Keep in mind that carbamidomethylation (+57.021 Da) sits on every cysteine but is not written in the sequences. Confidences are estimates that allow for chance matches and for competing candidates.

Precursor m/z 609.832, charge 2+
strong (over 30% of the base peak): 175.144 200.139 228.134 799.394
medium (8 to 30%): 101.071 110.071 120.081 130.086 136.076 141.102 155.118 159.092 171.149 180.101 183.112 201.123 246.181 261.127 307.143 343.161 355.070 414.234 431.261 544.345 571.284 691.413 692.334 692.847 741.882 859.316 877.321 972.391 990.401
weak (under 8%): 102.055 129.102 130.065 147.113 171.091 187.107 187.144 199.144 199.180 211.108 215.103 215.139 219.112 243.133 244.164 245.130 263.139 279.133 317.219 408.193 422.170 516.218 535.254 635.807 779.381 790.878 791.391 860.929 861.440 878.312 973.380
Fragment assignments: 147.113 [y1 +K]; 307.143 [y2 +C]; 422.170 [y3 +D]; 535.254 [y4 +L]; 779.381 [y6 +ML]; 199.144 [b2 +VV]; 129.102 [y1-H2O]; 130.086 [y1-NH3]; 171.149 [a2]; 101.071 [immonium Q]
Best match: VVQLMLLDCK
Estimated confidence: 0.90
Formula: C53H95N13O15S2
Calculated monoisotopic mass: 1217.6512 Da
Neutral mass: 1217.649 Da
Residues whose order the peaks leave open: Q3-L4, M5-L6

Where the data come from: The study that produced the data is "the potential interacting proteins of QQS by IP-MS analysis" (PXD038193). The sample was obtained from Arabidopsis thaliana. The sample: material: anthers; time: flower stage 12-15; genotype: wild type; extract: anti-FLAG immunoprecipitation. enzyme=trypsin. Measured on LTQ (HCD).